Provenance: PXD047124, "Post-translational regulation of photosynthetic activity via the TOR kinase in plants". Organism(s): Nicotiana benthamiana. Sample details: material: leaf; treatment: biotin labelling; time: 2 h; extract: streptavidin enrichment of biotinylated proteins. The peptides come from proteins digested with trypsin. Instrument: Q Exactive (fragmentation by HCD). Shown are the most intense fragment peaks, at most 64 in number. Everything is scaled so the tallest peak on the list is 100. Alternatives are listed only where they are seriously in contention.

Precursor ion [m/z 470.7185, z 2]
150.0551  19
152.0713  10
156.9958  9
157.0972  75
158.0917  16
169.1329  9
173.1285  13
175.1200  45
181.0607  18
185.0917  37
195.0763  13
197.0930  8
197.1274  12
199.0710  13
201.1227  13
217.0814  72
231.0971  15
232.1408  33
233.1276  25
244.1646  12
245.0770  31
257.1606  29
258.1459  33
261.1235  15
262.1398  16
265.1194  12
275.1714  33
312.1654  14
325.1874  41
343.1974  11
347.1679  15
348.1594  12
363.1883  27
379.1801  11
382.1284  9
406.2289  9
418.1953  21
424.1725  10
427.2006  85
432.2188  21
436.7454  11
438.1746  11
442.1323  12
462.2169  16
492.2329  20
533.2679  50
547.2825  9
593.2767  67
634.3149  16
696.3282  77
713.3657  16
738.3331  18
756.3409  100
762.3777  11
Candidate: SPYTETDK
Confidence: confident
Other possibilities: none found
Mods: none
Chemical formula: C40H61N9O17
Error: +4.1 ppm
Share of listed intensity explained: 35%
Precursor neutral mass: 939.422 Da
Residues the ladder does not order: D7-K8
Peak assignments:
157.0972	a(2)
185.0917	b(2)
262.1398	y(2)
348.1594	b(3)
363.1883	y(3)
418.1953	y(7)-H2O++
427.2006	y(7)++
492.2329	y(4)
593.2767	y(5)
738.3331	y(6)-H2O
756.3409	y(6)